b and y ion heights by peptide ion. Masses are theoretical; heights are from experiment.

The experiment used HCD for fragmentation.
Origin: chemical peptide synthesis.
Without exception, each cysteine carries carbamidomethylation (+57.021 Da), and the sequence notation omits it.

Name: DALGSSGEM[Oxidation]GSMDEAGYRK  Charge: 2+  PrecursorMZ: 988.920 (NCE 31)
187.07 61 b2
300.16 35 b3
303.21 23 y2
357.18 42 b4
444.21 16 b5
523.30 52 y4
531.24 10 b6
594.34 68 y5
630.77 10 y11^2
695.29 10 y12^2
717.30 16 b8
723.38 100 y6
723.80 26 y13^2
767.32 45 y14^2
810.84 45 y15^2
838.41 39 y7
839.35 94 y16^2
895.89 68 y17^2
931.41 35 y18^2
969.45 42 y8
1056.48 29 y9
1113.50 97 y10
1260.53 39 y11
1389.58 23 y12
1446.60 42 y13
1533.63 35 y14
1620.66 19 y15
1677.68 39 y16

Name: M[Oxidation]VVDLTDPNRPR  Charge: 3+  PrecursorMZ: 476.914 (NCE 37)
175.12 3 y1
247.11 4 b2
272.17 5 y2
320.19 100 y5^2
346.18 2 b3
377.70 1 y6^2
428.23 3 y7^2
484.77 13 y8^2
542.28 7 y9^2
591.81 8 y10^2
639.37 7 y5
641.35 1 y11^2

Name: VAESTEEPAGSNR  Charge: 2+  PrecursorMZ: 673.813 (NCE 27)
171.11 32 b2
175.12 1 y1
289.16 3 y2
300.16 18 b3
301.16 4 y6^2
376.19 3 y3
387.19 6 b4
433.22 9 y4
480.72 2 y9^2
488.24 4 b5
504.25 4 y5
524.24 2 y10^2
588.76 9 y11^2
601.31 100 y6
617.28 7 b6
624.28 5 y12^2
730.35 34 y7
746.32 9 b7
859.39 29 y8
914.41 1 b9
960.44 20 y9
1047.47 30 y10
1176.51 13 y11
1247.55 3 y12

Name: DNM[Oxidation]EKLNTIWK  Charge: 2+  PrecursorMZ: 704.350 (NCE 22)
147.11 24 y1
230.08 4 b2
333.19 64 y2
377.11 10 b3
446.28 6 y3
481.72 5 b8^2
506.16 9 b4
538.26 2 b9^2
547.32 9 y4
589.82 17 y9^2
631.30 9 b10^2
634.25 2 b5
646.84 100 y10^2
747.33 7 b6
774.45 20 y6
861.38 5 b7
902.55 12 y7
962.42 7 b8
1031.59 8 y8
1075.51 26 b9
1261.59 9 b10